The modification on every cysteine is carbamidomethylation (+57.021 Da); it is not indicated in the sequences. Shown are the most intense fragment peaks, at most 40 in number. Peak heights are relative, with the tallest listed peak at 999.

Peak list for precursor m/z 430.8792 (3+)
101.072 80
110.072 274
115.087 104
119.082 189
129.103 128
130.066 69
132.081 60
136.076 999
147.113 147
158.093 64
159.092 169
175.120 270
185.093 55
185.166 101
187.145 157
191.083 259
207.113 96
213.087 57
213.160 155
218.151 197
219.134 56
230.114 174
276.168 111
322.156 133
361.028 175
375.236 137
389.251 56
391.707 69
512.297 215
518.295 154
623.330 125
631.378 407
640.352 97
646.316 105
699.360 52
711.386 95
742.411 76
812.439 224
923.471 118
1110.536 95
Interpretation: YWETAQHVTR - firm, 99%
Modifications: none | Molecular formula: C58H83N17O17 | Share of listed intensity explained: 51% | Protein: Styrene monooxygenase StyA (styA1, A0ABY3YZ84) | Location: 349-358 | Measured neutral mass: 1289.616 Da
Identified fragments: 101.072 -> imm Q | 110.072 -> imm H | 136.076 -> imm Y | 158.093 -> y1-NH3 | 159.092 -> imm W | 175.120 -> y1 | 276.168 -> y2 | 322.156 -> a2 | 375.236 -> y3 | 512.297 -> y4 | 623.330 -> y5-NH3 | 640.352 -> y5 | 711.386 -> y6 | 812.439 -> y7 | 923.471 -> y8-H2O | 1110.536 -> y9-NH3

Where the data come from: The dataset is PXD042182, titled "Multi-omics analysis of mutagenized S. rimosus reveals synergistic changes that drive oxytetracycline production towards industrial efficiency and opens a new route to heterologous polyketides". Sample organism: Streptomyces rimosus subsp. rimosus. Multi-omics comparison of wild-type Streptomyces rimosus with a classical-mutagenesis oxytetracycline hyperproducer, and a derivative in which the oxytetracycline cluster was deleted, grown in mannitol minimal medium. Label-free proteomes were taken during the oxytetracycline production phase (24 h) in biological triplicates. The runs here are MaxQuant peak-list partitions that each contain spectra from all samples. Sample conditions: material: cells. The proteins underwent trypsin digestion. The data come from Q Exactive HF. Processing: isotope clusters collapsed and converted to charge 1; other peaks left as measured.